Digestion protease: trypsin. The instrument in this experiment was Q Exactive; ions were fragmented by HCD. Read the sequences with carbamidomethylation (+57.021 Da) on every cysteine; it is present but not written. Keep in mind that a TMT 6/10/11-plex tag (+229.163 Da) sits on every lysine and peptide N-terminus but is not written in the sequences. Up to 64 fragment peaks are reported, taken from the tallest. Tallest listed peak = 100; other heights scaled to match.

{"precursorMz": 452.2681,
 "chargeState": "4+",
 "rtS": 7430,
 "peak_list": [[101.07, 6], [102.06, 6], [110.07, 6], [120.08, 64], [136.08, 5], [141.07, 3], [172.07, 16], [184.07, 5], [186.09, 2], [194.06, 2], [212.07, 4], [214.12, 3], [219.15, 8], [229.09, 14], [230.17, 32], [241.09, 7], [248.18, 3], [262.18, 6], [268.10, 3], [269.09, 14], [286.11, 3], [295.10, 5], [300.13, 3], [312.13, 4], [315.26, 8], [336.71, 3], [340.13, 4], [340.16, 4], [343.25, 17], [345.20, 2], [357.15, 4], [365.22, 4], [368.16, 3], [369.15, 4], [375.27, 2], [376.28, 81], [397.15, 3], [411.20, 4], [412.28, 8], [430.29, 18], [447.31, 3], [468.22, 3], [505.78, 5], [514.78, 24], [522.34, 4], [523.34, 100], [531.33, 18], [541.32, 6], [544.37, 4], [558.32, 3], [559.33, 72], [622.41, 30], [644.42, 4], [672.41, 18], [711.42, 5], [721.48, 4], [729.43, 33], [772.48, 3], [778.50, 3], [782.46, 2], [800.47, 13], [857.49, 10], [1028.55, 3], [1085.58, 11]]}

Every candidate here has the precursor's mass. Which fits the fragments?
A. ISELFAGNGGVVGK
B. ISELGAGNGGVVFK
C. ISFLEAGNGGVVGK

Answer: B, ISELGAGNGGVVFK. How many b and y ions match? 5 for A, 15 for B and 3 for C.

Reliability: 0.99
Annotated peaks:
- imm E, 102.06
- imm F, 120.08
- internal-GN, 172.07
- internal-GAG, 186.09
- internal-GGV, 214.12
- internal-GNG, 229.09
- tag ion, 230.17
- y2²⁺, 262.18
- internal-GNGG, 286.11
- internal-GAGN, 300.13
- a1, 315.26
- b1, 343.25
- y1, 376.28
- b2-H2O, 412.28
- b2, 430.29
- y2, 523.34
- a3, 531.33
- b3-H2O, 541.32
- b3, 559.33
- y3, 622.41
- a4, 644.42
- b4, 672.41
- b5-H2O, 711.42
- y4, 721.48
- b5, 729.43
- a6, 772.48
- y5, 778.50
- b6-H2O, 782.46
- b6, 800.47
- b7, 857.49
- b9, 1028.55
- b10, 1085.58